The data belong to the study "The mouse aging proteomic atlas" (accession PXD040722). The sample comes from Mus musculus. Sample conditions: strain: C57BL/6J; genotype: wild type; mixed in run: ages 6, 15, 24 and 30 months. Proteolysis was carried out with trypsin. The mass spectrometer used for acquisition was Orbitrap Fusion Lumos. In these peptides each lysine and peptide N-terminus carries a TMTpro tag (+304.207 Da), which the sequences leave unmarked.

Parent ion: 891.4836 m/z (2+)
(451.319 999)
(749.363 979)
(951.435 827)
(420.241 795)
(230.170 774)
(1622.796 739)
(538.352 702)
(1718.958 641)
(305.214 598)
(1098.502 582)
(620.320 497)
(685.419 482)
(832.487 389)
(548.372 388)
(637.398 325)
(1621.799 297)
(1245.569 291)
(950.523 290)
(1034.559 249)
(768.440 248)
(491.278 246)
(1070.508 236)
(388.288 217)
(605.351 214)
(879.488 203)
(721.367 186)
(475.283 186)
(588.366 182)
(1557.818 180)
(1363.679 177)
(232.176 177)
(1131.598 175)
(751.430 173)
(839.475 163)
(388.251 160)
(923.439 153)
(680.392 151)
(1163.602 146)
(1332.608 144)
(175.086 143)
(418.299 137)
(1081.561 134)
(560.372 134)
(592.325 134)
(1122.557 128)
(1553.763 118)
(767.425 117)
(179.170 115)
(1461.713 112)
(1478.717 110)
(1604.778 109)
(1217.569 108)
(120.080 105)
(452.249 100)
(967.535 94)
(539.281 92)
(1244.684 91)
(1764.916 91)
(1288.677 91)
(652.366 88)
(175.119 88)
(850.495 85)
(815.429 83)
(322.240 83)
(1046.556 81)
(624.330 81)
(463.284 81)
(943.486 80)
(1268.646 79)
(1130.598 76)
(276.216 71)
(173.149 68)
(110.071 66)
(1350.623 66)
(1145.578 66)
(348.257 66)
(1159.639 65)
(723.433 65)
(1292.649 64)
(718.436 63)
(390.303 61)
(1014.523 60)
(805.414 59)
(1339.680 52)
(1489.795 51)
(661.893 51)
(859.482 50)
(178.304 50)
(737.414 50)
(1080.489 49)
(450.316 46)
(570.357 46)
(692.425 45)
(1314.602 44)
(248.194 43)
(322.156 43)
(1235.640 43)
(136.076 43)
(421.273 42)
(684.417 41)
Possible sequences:
  M[Oxidation]SIYQAMWK: 99%
Modified residues: oxidation on M1 | Error: +1.4 ppm | Intensity explained: 26% | Cleavages seen: 8 of 8 | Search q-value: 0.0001 | Protein: Epiplakin (Eppk1, Q8R0W0) | Protein's organism: Mus musculus | Stretches of unproven order: none
Annotated peaks: imm. Y = 136.076 | intact tag = 305.214 | y4(2+) = 420.241 | y1 = 451.319 | b1 = 452.249 | b2-CH4SO = 475.283 | b2 = 539.281 | b3-CH4SO = 588.366 | y2 = 637.398 | b3 = 652.366 | b4-CH4SO = 751.430 | y3 = 768.440 | b4 = 815.429 | y4 = 839.475 | prec-CH4SO(2+) = 859.482 | b5-CH4SO = 879.488 | b5 = 943.486 | b6-CH4SO = 950.523 | y5 = 967.535 | b6 = 1014.523 | b7-CH4SO = 1081.561 | y6 = 1130.598